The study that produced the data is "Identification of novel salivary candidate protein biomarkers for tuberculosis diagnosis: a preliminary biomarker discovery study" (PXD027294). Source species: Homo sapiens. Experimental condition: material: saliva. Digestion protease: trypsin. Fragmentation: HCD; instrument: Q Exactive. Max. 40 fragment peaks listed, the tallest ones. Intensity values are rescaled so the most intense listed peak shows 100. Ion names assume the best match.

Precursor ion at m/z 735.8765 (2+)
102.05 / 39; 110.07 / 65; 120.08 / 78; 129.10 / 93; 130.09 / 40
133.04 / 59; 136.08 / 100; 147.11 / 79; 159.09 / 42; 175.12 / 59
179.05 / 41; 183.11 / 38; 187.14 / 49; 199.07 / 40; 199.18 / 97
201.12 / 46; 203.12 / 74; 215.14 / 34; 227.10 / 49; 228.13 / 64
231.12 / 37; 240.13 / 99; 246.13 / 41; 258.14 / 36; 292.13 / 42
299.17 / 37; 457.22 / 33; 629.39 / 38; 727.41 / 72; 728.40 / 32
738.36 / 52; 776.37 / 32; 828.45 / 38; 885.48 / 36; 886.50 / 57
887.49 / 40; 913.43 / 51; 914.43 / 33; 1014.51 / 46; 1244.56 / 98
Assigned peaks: 175.12 (y(1)+), 727.41 (y(7)+), 828.45 (y(8)+), 1014.51 (y(10)+), 1244.56 (y(12)+), 457.22 (b(4)+), 199.18 (a(2)+), 102.05 (imm E)
Proposed peptides:
  LIDDGETPEAAALR	90%
Modified residues: none
Intensity explained: 23%
Bonds covered: 5 of 13
From protein: ADP-sugar pyrophosphatase (NUDT5, Q9UKK9)
Neutral mass: 1469.738 Da
Termini: one end was not made by the enzyme
Residues whose order the peaks leave open: G5-E6, P8-L13